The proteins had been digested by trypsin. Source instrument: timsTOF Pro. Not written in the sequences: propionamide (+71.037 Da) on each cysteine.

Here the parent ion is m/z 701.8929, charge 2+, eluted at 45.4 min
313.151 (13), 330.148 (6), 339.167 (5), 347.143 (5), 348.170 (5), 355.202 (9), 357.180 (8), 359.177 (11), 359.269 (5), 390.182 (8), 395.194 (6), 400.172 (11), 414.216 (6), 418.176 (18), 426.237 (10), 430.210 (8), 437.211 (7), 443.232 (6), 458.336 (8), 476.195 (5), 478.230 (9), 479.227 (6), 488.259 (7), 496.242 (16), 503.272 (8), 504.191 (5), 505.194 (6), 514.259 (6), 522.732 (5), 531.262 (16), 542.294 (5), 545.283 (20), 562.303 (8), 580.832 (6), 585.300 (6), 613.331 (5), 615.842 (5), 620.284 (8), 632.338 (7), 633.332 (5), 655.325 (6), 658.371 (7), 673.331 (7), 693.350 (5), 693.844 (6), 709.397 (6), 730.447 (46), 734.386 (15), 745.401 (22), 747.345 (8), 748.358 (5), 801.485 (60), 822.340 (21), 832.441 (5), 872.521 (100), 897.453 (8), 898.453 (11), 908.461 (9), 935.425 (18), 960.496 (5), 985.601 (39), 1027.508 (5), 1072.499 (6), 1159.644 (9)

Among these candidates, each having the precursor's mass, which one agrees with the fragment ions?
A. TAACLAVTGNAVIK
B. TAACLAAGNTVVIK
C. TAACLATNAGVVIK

B.

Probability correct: 0.99
Peak annotations: int(ACL) (359.177), y3 (359.269), a4 (390.182), b4-H2O (400.172), b4 (418.176), int(AACL) (430.210), y4 (458.336), b5 (531.262), y12++ (615.842), b7-H2O (655.325), b7 (673.331), y7 (730.447), y8 (801.485), y9 (872.521), y10 (985.601), y11 (1159.644)